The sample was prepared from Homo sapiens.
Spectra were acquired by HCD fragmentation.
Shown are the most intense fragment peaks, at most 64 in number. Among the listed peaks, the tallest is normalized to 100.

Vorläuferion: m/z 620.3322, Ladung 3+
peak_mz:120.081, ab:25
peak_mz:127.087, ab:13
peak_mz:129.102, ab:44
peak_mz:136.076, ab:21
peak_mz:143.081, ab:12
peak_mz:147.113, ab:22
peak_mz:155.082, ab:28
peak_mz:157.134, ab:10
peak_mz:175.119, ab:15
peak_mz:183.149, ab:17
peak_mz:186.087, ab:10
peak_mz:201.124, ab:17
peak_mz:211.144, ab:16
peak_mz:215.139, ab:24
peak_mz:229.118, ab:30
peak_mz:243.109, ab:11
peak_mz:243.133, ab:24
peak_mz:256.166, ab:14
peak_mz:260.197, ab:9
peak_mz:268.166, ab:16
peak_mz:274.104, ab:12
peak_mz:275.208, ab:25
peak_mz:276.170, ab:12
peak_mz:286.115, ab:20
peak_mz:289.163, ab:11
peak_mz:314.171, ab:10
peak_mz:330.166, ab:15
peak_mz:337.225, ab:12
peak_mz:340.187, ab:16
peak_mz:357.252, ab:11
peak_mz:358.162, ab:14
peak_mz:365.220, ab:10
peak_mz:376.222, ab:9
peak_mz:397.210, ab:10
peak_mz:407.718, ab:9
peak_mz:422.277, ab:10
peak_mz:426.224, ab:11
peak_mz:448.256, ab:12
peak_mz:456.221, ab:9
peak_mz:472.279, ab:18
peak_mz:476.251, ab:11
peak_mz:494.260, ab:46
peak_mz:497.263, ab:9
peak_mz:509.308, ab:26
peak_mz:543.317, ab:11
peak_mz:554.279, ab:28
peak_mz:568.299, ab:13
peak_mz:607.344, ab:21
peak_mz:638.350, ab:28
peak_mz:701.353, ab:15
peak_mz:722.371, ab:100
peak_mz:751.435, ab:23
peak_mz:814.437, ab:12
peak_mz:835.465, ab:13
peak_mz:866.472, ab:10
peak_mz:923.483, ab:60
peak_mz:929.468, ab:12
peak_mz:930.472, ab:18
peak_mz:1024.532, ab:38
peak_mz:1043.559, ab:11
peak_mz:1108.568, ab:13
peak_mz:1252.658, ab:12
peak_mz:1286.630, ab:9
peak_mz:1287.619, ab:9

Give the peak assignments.
147.113: y1, 275.208: y2, 422.277: y3, 509.308: y4, 638.350: y5, 751.435: y6, 376.222: y6++, 866.472: y7, 923.483: y8, 1024.532: y9, 1252.658: y11, 155.082: b2, 365.220: b4, 494.260: b5, 607.344: b6, 722.371: b7, 835.465: b8, 129.102: y1-H2O, 476.251: b5-H2O, 127.087: a2, 337.225: a4, 183.149: internal-PL-CO, 201.124: internal-LD-CO, 211.144: internal-PL, 215.139: internal-LT, 229.118: internal-LD, 243.133: internal-LE, 268.166: internal-GPL, 274.104: internal-TGD, 276.170: internal-FK, 330.166: internal-DLT, 340.187: internal-PLE, 358.162: internal-ELD, 397.210: internal-GPLE, 568.299: internal-PLELD, 120.081: immonium F

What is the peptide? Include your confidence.
- PGPLELDLTGDLESFKK: near certain, 99%

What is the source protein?
Rho GDP-dissociation inhibitor 1 (ARHGDIA, P52565), residues 83 to 99.